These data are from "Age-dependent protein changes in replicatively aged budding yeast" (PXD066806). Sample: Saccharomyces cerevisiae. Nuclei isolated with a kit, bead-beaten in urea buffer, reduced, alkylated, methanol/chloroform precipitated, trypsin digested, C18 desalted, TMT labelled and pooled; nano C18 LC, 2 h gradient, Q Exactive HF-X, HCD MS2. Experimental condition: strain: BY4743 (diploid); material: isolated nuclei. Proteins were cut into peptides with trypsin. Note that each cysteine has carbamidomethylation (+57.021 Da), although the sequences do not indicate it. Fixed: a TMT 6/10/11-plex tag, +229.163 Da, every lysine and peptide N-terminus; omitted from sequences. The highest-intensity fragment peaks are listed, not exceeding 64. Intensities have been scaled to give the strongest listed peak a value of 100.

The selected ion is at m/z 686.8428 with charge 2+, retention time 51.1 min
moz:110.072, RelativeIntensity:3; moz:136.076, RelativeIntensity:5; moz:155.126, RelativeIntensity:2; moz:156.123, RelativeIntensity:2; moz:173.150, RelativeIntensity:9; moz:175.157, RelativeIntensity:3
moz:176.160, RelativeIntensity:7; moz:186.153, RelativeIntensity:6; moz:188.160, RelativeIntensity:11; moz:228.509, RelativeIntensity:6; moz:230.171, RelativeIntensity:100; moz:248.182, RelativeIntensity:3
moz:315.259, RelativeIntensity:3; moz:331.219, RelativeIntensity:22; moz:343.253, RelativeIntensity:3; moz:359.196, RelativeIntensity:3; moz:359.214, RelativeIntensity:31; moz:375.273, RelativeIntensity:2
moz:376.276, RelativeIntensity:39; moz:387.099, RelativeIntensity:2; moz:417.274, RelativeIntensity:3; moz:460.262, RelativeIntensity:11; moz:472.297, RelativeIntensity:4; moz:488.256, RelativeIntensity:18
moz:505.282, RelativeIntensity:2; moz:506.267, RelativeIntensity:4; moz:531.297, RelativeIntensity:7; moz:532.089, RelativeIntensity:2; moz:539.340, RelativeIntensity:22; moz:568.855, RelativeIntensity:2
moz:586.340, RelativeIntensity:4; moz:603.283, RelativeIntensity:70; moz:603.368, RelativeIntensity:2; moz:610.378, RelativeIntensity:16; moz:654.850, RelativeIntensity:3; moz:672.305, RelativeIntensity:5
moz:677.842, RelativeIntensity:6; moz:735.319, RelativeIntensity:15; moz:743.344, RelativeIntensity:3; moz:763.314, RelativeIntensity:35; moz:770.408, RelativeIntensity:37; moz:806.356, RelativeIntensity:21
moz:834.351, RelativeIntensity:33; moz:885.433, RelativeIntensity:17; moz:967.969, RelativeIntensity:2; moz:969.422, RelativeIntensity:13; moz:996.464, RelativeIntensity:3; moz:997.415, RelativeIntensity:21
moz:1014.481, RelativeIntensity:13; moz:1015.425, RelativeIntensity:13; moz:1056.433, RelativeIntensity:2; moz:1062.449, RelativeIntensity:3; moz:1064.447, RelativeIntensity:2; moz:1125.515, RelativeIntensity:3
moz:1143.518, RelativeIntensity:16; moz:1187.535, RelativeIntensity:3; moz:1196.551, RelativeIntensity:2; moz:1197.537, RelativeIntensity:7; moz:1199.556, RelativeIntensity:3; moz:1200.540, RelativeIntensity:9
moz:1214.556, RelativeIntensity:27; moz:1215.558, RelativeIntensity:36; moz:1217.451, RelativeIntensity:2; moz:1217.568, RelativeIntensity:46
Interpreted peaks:
136.076,imm(Y)
230.171,intact tag
331.219,a1
359.214,b1
376.276,y1
460.262,a2
488.256,b2
539.340,y2
603.283,b3
610.378,y3
677.842,parent-H2O++
735.319,a4
763.314,b4
770.408,y4
806.356,a5
834.351,b5
885.433,y5
969.422,a6
996.464,y6-H2O
997.415,b6
1014.481,y6
Peptide: EEDCAYK (high, 99%)
Mods: only the fixed ones
Elemental formula: C53[13C]8H95N11[15N]2O20S
Error: -2.6 ppm
Intensity explained: 66%
Backbone bonds with an ion: 6 of 6
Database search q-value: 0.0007
Source protein: Tricalbin-1 (TCB1, Q12466)
Observed mass: 1371.671 Da